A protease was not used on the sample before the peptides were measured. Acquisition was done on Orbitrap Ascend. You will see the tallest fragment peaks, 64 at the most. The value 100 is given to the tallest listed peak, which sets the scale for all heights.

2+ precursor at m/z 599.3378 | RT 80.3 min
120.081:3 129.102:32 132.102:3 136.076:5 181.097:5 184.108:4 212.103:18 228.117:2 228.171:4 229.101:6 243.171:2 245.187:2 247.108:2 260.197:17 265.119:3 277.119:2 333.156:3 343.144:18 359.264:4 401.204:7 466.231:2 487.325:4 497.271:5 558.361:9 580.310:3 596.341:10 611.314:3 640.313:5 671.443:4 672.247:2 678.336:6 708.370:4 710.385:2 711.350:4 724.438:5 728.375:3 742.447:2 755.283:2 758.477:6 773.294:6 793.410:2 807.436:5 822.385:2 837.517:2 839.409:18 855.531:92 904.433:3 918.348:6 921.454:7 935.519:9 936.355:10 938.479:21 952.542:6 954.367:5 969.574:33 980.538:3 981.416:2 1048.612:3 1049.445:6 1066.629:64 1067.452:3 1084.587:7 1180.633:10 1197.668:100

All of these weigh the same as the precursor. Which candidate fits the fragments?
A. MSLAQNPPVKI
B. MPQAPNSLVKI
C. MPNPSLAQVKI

Answer C: MPNPSLAQVKI. b and y ions with a match: 6 for A, 8 for B and 16 for C.

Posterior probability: 0.99
Fragment ions: 132.10 [y1], 184.11 [internal-PN-CO], 212.10 [internal-PN], 228.17 [internal-VK], 229.10 [b2], 243.17 [y2-NH3], 260.20 [y2], 343.14 [b3], 359.26 [y3], 487.33 [y4], 497.27 [internal-PSLAQ], 558.36 [y5], 580.31 [internal-PNPSLA], 596.34 [internal-PSLAQV], 640.31 [b6], 671.44 [y6], 711.35 [b7], 758.48 [y7], 822.39 [b8-NH3], 837.52 [y8-H2O], 839.41 [b8], 855.53 [y8], 921.45 [b9-NH3], 938.48 [b9], 952.54 [y9-NH3], 969.57 [y9], 1048.61 [y10-H2O], 1066.63 [y10], 1197.67 [prec]